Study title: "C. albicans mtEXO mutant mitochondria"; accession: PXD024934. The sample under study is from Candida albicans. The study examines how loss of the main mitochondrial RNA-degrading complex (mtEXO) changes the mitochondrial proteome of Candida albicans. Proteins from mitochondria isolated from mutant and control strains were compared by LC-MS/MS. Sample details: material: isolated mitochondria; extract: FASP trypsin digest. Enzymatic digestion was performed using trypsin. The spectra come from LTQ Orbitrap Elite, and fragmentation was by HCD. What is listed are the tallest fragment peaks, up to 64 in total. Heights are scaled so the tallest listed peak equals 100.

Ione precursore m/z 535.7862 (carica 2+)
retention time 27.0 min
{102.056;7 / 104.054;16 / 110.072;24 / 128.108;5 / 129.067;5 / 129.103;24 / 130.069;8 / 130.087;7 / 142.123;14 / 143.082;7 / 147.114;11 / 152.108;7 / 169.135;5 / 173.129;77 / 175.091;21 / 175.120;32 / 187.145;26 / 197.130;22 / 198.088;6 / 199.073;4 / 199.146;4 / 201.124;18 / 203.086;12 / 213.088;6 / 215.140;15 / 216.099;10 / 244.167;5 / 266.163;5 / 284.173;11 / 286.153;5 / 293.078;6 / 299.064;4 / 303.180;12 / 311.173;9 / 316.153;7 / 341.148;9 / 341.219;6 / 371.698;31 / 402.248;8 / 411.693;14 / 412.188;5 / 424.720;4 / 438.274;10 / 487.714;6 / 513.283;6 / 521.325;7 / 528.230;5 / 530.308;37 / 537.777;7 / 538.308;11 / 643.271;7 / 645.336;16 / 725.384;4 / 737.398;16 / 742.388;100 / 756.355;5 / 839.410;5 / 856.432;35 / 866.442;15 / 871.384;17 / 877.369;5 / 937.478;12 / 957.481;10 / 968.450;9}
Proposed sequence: LTNPDQVQR (high)
Elemental formula: C44H75N15O16 | Precursor error: +5.8 ppm | Bond coverage: 8 of 8 | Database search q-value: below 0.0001 | Observed mass: 1069.558 Da | Order taken from the database: none
Labelled peaks: y1 = 175.12, a2 = 187.15, b2-H2O = 197.13, internal TN-H2O = 198.09, internal PD = 213.09, b2 = 215.14, internal TN = 216.10, y2-NH3 = 286.15, y2 = 303.18, b3-H2O = 311.17, internal PDQ = 341.15, y6++ = 371.70, y3 = 402.25, y4-NH3 = 513.28, y4 = 530.31, y5 = 645.34, y6 = 742.39, y7-NH3 = 839.41, y7 = 856.43, y8 = 957.48
Further peaks fit a co-eluting peptide: MAESEAFKR/2 at m/z 534.76, with b2 = 203.09, y4 = 521.33, y6 = 737.40, y7 = 866.44, y8 = 937.48